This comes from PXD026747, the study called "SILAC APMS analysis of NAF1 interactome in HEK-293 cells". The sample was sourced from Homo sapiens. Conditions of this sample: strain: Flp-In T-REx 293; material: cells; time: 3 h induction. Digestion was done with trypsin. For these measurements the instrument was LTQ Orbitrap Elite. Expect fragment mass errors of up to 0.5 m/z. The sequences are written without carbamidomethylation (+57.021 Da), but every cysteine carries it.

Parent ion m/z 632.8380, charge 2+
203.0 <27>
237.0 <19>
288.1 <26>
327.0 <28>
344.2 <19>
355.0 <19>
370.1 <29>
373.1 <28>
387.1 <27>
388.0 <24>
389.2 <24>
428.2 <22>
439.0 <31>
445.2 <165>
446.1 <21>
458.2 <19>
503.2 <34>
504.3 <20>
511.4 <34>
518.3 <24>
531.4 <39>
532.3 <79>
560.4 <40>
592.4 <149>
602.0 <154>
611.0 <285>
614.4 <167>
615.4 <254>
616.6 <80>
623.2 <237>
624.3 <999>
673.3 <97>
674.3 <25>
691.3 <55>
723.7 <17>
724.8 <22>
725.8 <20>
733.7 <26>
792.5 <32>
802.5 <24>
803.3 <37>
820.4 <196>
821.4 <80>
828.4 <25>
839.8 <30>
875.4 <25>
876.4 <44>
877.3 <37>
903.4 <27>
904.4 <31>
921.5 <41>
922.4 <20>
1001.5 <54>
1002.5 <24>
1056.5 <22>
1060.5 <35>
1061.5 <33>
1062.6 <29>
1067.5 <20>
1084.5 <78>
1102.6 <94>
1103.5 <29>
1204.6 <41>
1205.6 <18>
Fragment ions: 344.2 (y(2)) | 428.2 (y(3)-NH3) | 445.2 (y(3)) | 446.1 (y(3) iso1) | 592.4 (b(5)) | 624.3 (p-H2O++) | 673.3 (y(5)) | 691.3 (b(6)) | 792.5 (a(7)) | 803.3 (b(7)-NH3) | 820.4 (b(7)) | 821.4 (b(7) iso1) | 903.4 (b(8)-H2O) | 904.4 (b(8)-NH3) | 921.5 (b(8)) | 922.4 (b(8) iso1) | 1001.5 (y(8)) | 1002.5 (y(8) iso1) | 1067.5 (b(9)-NH3) | 1102.6 (y(9)) | 1103.5 (y(9) iso1)
Hits:
- R[Label:13C(6)]TAQEVETYR[Label:13C(6)], 0.99
Calculated mass: 1263.6610 Da
Share of listed intensity explained: 49%
Protein's organism: Homo sapiens
Measured neutral mass: 1263.661 Da